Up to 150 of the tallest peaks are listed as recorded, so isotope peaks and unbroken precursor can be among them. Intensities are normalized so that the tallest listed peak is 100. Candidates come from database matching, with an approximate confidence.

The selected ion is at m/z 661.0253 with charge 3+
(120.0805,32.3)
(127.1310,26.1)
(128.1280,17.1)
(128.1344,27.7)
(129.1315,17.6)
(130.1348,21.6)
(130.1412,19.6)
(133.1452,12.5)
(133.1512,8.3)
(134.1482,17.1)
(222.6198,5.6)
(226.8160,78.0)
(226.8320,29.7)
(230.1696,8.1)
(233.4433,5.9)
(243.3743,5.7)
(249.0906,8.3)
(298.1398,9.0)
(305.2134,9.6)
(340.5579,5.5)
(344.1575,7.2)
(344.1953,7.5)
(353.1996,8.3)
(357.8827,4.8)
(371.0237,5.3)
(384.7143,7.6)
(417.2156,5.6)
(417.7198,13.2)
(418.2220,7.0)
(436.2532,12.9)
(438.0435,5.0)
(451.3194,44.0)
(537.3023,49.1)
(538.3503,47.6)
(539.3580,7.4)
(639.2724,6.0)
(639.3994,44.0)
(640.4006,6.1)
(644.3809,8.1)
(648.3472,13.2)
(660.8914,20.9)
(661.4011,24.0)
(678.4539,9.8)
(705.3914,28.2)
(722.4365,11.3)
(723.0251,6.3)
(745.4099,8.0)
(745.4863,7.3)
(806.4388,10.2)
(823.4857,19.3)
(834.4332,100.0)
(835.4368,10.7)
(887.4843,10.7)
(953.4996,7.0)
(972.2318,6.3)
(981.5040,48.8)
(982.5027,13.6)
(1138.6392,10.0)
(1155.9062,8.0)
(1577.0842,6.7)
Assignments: 451.3194 (y_1 +K[TMTpro]), 538.3503 (y_2 +S), 639.3994 (y_3 +T), 887.4843 (y_5 +TM[Oxidation]), 436.2532 (b_1 +[TMTpro]-M), 537.3023 (b_2 +T), 705.3914 (b_4 +PA), 834.4332 (b_5 +E), 981.5040 (b_6 +F), 722.4365 (y_4-CH4SO), 384.7143 (y_4-H2O++), 823.4857 (y_5-CH4SO), 806.4388 (a_5), 249.0906 (int(TM[Oxidation])), 298.1398 (int(PAE)), 120.0805 (immonium F), 305.2134 (cleaved tag), 127.1310 (reporter ion), 128.1280 (reporter ion), 128.1344 (reporter ion), 129.1315 (reporter ion), 130.1348 (reporter ion), 130.1412 (reporter ion), 133.1452 (reporter ion), 133.1512 (reporter ion), 134.1482 (reporter ion), 539.3580 (y_2 isotope), 640.4006 (y_3 isotope), 835.4368 (b_5 isotope), 982.5027 (b_6 isotope)
Match: [TMTpro]-MTPAEFITM[Oxidation]TSK[TMTpro] [99%]
Modifications: a TMTpro tag on the N-terminus, oxidation on M9 and a TMTpro tag on K12
Share of listed intensity explained: 67%
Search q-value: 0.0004
Observed mass: 1980.054 Da

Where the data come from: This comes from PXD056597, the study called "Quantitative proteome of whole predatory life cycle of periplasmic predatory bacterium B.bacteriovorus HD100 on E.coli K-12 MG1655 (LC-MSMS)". Source species: Bdellovibrio bacteriovorus HD100. Sample details: strain: HD100 and K-12 MG1655; material: cell pellet; genotype: wild type; medium: Ca/HEPES buffer. Digestion protease: trypsin. Instrument used: Orbitrap Fusion Lumos.